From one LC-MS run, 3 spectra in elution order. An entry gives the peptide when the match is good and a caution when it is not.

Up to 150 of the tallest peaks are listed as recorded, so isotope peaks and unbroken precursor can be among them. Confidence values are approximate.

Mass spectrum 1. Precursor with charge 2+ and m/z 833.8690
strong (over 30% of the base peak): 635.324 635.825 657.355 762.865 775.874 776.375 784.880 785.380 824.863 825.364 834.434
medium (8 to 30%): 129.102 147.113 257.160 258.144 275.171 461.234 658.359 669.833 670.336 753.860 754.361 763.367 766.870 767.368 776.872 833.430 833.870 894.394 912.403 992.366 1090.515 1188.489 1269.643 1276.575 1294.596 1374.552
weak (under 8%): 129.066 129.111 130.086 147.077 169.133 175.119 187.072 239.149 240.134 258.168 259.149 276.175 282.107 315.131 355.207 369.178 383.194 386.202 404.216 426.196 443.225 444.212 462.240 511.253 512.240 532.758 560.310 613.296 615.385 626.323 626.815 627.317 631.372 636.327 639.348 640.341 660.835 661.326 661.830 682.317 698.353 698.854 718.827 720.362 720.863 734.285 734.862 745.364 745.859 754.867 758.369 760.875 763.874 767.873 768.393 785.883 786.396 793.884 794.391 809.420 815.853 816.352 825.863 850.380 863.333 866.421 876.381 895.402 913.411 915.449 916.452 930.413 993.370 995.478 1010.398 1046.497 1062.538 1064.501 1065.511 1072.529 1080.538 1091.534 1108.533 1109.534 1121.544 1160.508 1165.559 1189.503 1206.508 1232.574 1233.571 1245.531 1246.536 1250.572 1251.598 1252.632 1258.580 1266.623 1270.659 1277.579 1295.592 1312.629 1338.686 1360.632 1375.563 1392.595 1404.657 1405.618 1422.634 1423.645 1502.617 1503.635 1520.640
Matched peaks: 147.113 = y1; 275.171 = y2; 404.216 = y3; 461.234 = y4; 560.310 = y5; 657.355 = y6; 786.396 = y7; 915.449 = y8; 1269.643 = y11; 635.324 = y11(2+); 718.827 = y12(2+); 1010.398 = b8; 1206.508 = b10; 1392.595 = b12; 1520.640 = b13; 129.102 = y1-H2O; 130.086 = y1-NH3; 257.160 = y2-H2O; 258.144 = y2-NH3; 386.202 = y3-H2O; 443.225 = y4-H2O; 444.212 = y4-NH3; 639.348 = y6-H2O; 640.341 = y6-NH3; 768.393 = y7-H2O; 1252.632 = y11-NH3; 626.323 = y11-H2O(2+); 626.815 = y11-NH3(2+); 1338.686 = y12-H3PO4; 669.833 = y12-H3PO4(2+); 720.362 = y13-H3PO4(2+); 734.285 = b6-H2O; 863.333 = b7-H2O; 912.403 = b8-H3PO4; 992.366 = b8-H2O; 1108.533 = b10-H3PO4; 1188.489 = b10-H2O; 1165.559 = b11-H3PO4; 1245.531 = b11-H2O; 1294.596 = b12-H3PO4; 1374.552 = b12-H2O; 1422.634 = b13-H3PO4; 1502.617 = b13-H2O; 784.880 = prec-H3PO4(2+); 824.863 = prec-H2O(2+); 833.870 = prec(2+); 187.072 = int(GE); 315.131 = int(GEQ); 355.207 = int(PTR); 383.194 = int(EPVG); 511.253 = int(PVGEQ); 613.296 = int(PTREE); 259.149 = y2-NH3 isotope; 276.175 = y2 isotope; 462.240 = y4 isotope; 627.317 = y11-NH3(2+) isotope; 635.825 = y11(2+) isotope; 636.327 = y11(2+) 2nd isotope; 658.359 = y6 isotope; 670.336 = y12-H3PO4(2+) isotope; 720.863 = y13-H3PO4(2+) isotope; 785.380 = prec-H3PO4(2+) isotope; 785.883 = prec-H3PO4(2+) 2nd isotope; 825.364 = prec-H2O(2+) isotope; 825.863 = prec-H2O(2+) 2nd isotope; 913.411 = b8-H3PO4 isotope; 916.452 = y8 isotope; 993.370 = b8-H2O isotope; 1109.534 = b10-H3PO4 isotope; 1189.503 = b10-H2O isotope; 1246.536 = b11-H2O isotope; 1295.592 = b12-H3PO4 isotope; 1375.563 = b12-H2O isotope; 1423.645 = b13-H3PO4 isotope
Assignment: ETS[Phospho]PTREEPVGEQK - 0.98
Monoisotopic mass: 1665.7247 Da
Intensity explained: 56%
Bond coverage: 10 of 13
Observed mass: 1665.723 Da
Residues the ladder does not order: E1-T2, P4-R6

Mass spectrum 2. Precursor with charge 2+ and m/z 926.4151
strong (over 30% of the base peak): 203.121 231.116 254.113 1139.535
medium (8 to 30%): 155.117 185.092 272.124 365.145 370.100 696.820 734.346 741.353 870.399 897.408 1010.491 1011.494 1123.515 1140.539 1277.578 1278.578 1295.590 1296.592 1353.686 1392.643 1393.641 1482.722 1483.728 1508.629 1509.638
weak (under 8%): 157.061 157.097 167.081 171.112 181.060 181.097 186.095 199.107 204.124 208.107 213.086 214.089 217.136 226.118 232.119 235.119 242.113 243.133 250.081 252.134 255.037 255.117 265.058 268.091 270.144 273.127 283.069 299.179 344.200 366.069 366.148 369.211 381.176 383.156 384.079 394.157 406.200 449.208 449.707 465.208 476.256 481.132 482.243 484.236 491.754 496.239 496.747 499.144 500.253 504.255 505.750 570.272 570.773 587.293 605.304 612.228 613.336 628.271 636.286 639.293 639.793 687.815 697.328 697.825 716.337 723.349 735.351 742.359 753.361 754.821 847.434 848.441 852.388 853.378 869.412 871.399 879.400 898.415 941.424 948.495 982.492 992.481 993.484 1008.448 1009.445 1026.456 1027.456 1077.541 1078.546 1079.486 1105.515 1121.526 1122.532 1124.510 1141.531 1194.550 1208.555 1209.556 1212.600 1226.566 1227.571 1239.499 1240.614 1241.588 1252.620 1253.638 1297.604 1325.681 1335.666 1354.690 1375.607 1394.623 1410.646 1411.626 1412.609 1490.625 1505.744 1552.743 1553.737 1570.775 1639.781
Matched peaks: 283.069 = y2; 370.100 = y3; 499.144 = y4; 612.228 = y5; 1239.499 = y10; 1508.629 = y13; 754.821 = y13(2+); 231.116 = b2; 344.200 = b3; 613.336 = b6; 948.495 = b9; 1077.541 = b10; 1240.614 = b11; 1353.686 = b12; 1482.722 = b13; 185.092 = y2-H3PO4; 265.058 = y2-H2O; 272.124 = y3-H3PO4; 481.132 = y4-H2O; 1410.646 = y13-H3PO4; 1490.625 = y13-H2O; 1335.666 = b12-H2O; 203.121 = a2; 1212.600 = a11; 171.112 = int(PT-CO); 181.097 = int(PT-H2O); 199.107 = int(PT); 235.119 = int(PH); 243.133 = int(IE); 252.134 = int(PTA-H2O); 255.037 = int(SS[Phospho]); 270.144 = int(PTA); 366.069 = int(ESS[Phospho]-H2O); 384.079 = int(ESS[Phospho]); 406.200 = int(EYI); 465.208 = int(PHTE); 504.255 = int(PTAPH); 605.304 = int(PTAPHT); 628.271 = int(PHTEY); 741.353 = int(PHTEYI); 186.095 = y2-H3PO4 isotope; 204.124 = a2 isotope; 232.119 = b2 isotope; 273.127 = y3-H3PO4 isotope; 742.359 = int(PHTEYI) isotope; 1078.546 = b10 isotope; 1354.690 = b12 isotope; 1483.728 = b13 isotope; 1509.638 = y13 isotope
Assignment: VMIPTAPHTEYIESS[Phospho]P - 0.99
Monoisotopic mass: 1850.8162 Da
Intensity explained: 45%
Bond coverage: 9 of 15
Observed mass: 1850.816 Da
Residues the ladder does not order: V1-M2, P4-A6, P7-T9, S15-P16

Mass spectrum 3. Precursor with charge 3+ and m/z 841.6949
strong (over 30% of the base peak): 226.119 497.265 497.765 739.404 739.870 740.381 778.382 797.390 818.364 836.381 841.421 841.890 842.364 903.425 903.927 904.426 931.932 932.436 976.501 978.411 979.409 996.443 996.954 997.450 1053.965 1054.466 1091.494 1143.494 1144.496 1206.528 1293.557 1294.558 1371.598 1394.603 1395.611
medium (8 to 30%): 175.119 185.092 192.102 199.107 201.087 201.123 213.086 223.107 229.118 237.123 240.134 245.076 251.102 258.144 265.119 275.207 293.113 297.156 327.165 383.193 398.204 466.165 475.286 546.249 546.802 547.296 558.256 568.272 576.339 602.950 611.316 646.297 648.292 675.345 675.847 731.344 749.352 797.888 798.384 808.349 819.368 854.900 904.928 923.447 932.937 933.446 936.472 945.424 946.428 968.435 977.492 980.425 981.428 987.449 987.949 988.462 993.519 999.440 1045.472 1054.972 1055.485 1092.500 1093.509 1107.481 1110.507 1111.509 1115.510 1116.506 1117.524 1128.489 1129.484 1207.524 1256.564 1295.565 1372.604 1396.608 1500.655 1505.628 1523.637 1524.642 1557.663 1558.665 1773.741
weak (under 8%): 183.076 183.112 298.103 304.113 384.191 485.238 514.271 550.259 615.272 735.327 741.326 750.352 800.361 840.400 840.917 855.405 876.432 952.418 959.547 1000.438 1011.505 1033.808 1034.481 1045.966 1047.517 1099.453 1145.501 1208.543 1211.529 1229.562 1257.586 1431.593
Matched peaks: 275.207 = y2; 475.286 = y4; 576.339 = y5; 739.404 = y6; 1211.529 = y20(2+); 199.107 = b2; 327.165 = b3; 398.204 = b4; 485.238 = b5; 749.352 = b7; 836.381 = b8; 999.440 = b9; 1128.489 = b10; 1110.507 = y9-NH3; 568.272 = b6-H2O; 731.344 = b7-H2O; 818.364 = b8-H2O; 750.352 = b7 isotope; 819.368 = b8-H2O isotope; 1000.438 = b9 isotope; 1111.509 = y9-NH3 isotope; 1129.484 = b10 isotope
Assignment: TPQASTYSYETS[Phospho]DLC[Carbamidomethyl]YTAEKK - 0.70 or TPQASTYSYET[Phospho]SDLC[Carbamidomethyl]YTAEKK - 0.15 or TPQASTYSY[Phospho]ETSDLC[Carbamidomethyl]YTAEKK - 0.10
Observed mass: 2522.063 Da
Likely co-fragmented peptide: YTEERESTFLDEGPDDEQEVPPREHTTR, 4+, precursor 841.38. Ions: 175.119 = y1; 265.119 = b2; 514.271 = y4; 808.349 = b6; 993.519 = y8; 1143.494 = b9; 1500.655 = b12

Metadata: The study covers Macaca mulatta and Rattus norvegicus. The study develops an antibody-free, single-shot LC-MS/MS method to profile phosphorylation across the whole heat-stable tau protein, first in young versus aged rat frontal cortex and then in rhesus macaque prefrontal cortex. Macaques of different ages, young (<18 years) and aged (>18 years), including an aged animal with known low tau phosphorylation, were analysed. Each sample was run as total lysate and after TiO2 phosphopeptide enrichment, using either DTT or TCEP reduction. The digestion used trypsin. Acquisition was done on Q Exactive.